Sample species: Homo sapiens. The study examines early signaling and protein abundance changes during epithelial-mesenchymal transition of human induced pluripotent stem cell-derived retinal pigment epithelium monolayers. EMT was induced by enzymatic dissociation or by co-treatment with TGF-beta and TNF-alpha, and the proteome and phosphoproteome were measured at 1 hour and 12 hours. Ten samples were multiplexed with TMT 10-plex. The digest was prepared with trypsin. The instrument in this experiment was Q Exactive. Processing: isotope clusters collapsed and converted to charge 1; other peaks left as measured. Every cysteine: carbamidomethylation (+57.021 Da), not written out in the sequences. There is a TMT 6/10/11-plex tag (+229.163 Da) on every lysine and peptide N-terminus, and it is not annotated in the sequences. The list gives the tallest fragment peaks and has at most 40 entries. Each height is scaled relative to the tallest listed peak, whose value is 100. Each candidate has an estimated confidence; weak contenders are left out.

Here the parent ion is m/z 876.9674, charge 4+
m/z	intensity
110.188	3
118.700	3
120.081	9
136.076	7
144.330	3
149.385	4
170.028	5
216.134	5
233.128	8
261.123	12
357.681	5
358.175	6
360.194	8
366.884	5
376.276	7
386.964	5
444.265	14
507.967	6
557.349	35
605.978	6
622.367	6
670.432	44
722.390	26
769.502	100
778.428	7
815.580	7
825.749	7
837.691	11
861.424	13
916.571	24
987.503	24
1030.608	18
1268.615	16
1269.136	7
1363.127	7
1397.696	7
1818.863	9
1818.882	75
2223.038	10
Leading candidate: VDLLVFNPPYVVTPPQEVGSHGIEAAWAGGR
Confidence: probable, 90%
Modified residues: only the fixed ones | Calculated mass: 3503.8404 Da | Share of listed intensity explained: 73% | Backbone bonds with an ion: 11 of 30 | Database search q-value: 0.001 | Protein: Methyltransferase HEMK2 (HEMK2, Q9Y5N5) | Protein's organism: Homo sapiens | Precursor neutral mass: 3503.840 Da | Residues whose order the peaks leave open: V1-D2, P8-T13, P15-V18, G19-H21, G22-W27, A28-R31
Assigned peaks: 120.08 -> Imm-F, 136.08 -> Imm-Y, 233.13 -> int. PY-CO, 261.12 -> int. PY, 358.18 -> int. PPY, 360.19 -> y4, 444.27 -> b2, 557.35 -> b3, 670.43 -> b4, 769.50 -> b5, 825.75 -> y24+++, 861.42 -> y17++, 916.57 -> b6, 987.50 -> y10, 1030.61 -> b7, 1268.62 -> y13, 1818.88 -> y18